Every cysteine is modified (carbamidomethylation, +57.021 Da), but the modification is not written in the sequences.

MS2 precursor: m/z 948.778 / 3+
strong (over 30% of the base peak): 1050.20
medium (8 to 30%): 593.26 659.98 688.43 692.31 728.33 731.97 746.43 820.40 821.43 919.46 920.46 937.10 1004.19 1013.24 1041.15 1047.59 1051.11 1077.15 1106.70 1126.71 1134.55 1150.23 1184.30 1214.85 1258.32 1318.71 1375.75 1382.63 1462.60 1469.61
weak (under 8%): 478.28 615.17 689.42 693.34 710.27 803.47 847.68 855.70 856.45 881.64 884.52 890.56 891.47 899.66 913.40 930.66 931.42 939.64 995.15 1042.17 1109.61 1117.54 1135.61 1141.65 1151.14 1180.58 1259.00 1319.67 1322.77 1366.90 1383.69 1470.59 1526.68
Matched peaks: 478.28 is y(4)+, 593.26 is y(5)+, 692.31 is y(6)+, 820.40 is y(7)+, 919.46 is y(8)+, 1047.59 is y(9)+, 1134.55 is y(10)+, 1318.71 is y(12)+, 659.98 is y(12)++, 1375.75 is y(13)+, 688.43 is y(13)++, 1462.60 is y(14)+, 731.97 is y(14)++, 937.10 is y(17)++, 1050.20 is y(19)++, 1106.70 is y(20)++, 1150.23 is y(21)++, 1214.85 is y(22)++, 1258.32 is y(23)++, 1322.77 is y(24)++, 746.43 is b(7)+, 1109.61 is b(10)+, 1382.63 is b(12)+, 1469.61 is b(13)+, 1526.68 is b(14)+, 1013.24 is b(19)++, 1077.15 is b(20)++, 1126.71 is b(21)++, 1184.30 is b(22)++, 1041.15 is y(19)-H2O++, 615.17 is b(6)-H2O+, 728.33 is b(7)-H2O+, 890.56 is b(17)-H2O++, 1004.19 is b(19)-H2O++, 693.34 is y(6)+ isotope, 821.43 is y(7)+ isotope, 920.46 is y(8)+ isotope, 1135.61 is y(10)+ isotope, 1319.67 is y(12)+ isotope, 1383.69 is b(12)+ isotope, 1470.59 is b(13)+ isotope
First choice: LSESESLPEHCLSGPSSQVQVDTTEK (prob. 99%)
Formula: C117H190N32O48S | Monoisotopic mass: 2843.3131 Da | Explained intensity: 81% | Backbone bonds with an ion: 18 of 25

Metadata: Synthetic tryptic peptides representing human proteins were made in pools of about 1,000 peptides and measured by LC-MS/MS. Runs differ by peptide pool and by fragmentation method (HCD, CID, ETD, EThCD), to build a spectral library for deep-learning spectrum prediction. Sample conditions: run type: standard; material: synthetic tryptic peptide pool. Spectra were acquired by CID fragmentation; the instrument was Orbitrap Fusion ETD. MS2 resolution: low (0.5 m/z tolerance). Origin: chemical peptide synthesis.